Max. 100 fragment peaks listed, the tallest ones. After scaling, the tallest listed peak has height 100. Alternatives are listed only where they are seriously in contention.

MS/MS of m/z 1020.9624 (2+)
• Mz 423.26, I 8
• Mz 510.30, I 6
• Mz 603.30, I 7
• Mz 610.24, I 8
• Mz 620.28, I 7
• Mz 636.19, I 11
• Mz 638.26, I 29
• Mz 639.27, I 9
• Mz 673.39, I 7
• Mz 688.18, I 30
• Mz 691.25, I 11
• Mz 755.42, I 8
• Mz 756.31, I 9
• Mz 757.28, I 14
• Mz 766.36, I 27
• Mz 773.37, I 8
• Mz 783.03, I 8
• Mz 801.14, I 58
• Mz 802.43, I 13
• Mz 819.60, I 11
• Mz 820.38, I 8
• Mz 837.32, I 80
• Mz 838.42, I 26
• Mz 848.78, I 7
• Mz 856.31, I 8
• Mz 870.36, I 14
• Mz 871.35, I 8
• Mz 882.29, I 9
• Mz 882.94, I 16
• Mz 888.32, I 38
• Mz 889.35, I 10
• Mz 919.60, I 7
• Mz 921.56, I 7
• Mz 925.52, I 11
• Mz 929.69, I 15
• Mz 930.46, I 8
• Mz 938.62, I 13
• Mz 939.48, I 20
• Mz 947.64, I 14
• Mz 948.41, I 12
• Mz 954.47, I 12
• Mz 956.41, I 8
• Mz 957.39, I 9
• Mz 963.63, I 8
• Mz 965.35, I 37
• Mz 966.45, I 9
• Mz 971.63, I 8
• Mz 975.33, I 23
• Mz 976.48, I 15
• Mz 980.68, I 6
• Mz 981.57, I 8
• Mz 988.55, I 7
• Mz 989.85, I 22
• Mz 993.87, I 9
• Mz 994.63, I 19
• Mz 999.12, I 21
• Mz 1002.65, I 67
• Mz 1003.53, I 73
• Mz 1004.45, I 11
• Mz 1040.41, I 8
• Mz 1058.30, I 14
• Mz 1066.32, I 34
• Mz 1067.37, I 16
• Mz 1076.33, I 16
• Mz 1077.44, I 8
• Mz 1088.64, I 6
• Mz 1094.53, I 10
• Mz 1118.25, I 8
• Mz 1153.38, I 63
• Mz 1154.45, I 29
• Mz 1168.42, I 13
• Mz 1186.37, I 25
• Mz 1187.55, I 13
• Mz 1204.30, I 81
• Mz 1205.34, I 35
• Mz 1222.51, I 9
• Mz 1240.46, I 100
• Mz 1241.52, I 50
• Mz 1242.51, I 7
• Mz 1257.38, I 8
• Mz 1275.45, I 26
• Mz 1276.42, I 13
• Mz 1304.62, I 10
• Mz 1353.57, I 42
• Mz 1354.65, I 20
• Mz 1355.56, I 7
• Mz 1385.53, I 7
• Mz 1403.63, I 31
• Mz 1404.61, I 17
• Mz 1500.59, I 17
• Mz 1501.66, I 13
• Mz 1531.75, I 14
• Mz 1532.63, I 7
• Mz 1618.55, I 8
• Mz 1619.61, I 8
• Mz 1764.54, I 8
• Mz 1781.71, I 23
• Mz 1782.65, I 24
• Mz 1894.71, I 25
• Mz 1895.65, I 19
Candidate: YDDFFLSSTQAQQSYLQ, firm
Molecular formula: C92H129N21O32 | Theoretical neutral mass: 2039.9113 Da | Cleavages seen: 13 of 16 | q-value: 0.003 | Measured neutral mass: 2039.910 Da | Peptide ends: one end was not made by the enzyme | Order not shown by the fragments: Y1-F4
Annotation: 1240.46 is y11, 1204.30 is b10, 837.32 is y7, 1153.38 is y10, 801.14 is b6, 1241.52 is y11 13C, 1353.57 is y12, 888.32 is b7, 965.35 is y8, 1205.34 is b10 13C, 1066.32 is y9, 1403.63 is b12, 688.18 is b5, 638.26 is y5, 1154.45 is y10 13C, 766.36 is y6, 838.42 is y7 13C, 1275.45 is b11, 1186.37 is b10-H2O, 1894.71 is b16, 1782.65 is b15 13C, 1781.71 is b15, 975.33 is b8, 1354.65 is y12 13C, 1895.65 is b16 13C, 1404.61 is b12 13C, 1500.59 is y13, 1076.33 is b9, 1067.37 is y9 13C, 976.48 is b8 13C, 1058.30 is b9-H2O, 870.36 is b7-H2O, 1276.42 is b11 13C, 1501.66 is y13 13C, 1187.55 is b10-H2O 13C, 889.35 is b7 13C, 966.45 is y8 13C, 957.39 is b8-H2O, 1222.51 is y11-H2O, 639.27 is y5 13C, 871.35 is b7-H2O 13C, 1077.44 is b9 13C, 1257.38 is b11-H2O, 423.26 is y3, 1618.55 is b14, 1619.61 is b14 13C, 773.37 is a6, 1764.54 is b15-NH3, 620.28 is y5-H2O, 1385.53 is b12-H2O, 510.30 is y4

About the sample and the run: Protein digestion was performed with trypsin. Acquired on LTQ Orbitrap Velos with CID. Fragment masses are of low resolution, good to about 0.5 m/z.